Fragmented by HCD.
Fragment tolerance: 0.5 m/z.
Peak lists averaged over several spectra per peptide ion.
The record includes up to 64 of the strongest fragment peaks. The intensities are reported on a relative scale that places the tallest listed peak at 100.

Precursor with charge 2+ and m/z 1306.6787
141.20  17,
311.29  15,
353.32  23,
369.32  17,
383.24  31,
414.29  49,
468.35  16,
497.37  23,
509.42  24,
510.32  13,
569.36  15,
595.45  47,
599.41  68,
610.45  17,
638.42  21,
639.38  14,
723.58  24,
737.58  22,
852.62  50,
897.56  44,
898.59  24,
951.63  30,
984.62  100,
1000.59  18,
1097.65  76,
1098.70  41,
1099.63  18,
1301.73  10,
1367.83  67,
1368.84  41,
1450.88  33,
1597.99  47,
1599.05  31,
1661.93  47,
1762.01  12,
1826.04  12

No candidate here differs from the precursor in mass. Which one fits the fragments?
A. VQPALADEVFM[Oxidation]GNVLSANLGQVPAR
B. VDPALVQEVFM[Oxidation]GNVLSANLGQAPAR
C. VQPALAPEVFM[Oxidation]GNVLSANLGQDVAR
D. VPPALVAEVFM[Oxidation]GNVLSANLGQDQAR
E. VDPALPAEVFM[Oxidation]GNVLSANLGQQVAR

VDPALVQEVFM[Oxidation]GNVLSANLGQAPAR, labeled B.

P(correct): 0.99
Fragment matches: b4 383.24; y4 414.29; a5 468.35; b6 595.45; y6 599.41; b7 723.58; b8 852.62; y9 897.56; y9 M+1 898.59; b9 951.63; y10 984.62; y19-H2O^2+ 1000.59; y11 1097.65; y14 1367.83; y14 M+1 1368.84; y16 1661.93